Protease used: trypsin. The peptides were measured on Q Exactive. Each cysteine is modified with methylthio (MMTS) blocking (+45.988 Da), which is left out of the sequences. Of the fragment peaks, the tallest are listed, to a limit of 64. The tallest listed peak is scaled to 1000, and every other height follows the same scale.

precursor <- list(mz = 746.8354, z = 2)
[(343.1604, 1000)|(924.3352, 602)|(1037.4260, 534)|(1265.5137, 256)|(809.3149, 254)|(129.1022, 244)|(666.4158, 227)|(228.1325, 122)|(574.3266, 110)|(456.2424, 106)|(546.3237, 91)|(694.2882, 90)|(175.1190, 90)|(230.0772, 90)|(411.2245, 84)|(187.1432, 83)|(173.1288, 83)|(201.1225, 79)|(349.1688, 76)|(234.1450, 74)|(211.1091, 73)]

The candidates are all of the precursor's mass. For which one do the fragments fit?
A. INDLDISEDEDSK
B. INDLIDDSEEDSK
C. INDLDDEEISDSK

Candidate B, INDLIDDSEEDSK.

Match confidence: almost certain
Fragment assignments: 234.15 [y2 +SK], 349.17 [y3 +D], 694.29 [y6 +SEE], 809.31 [y7 +D], 924.34 [y8 +D], 1037.43 [y9 +I], 1265.51 [y11 +DL], 228.13 [b2 +IN], 343.16 [b3 +D], 456.24 [b4 +L], 129.10 [y1-H2O], 211.11 [b2-NH3], 230.08 [ND internal]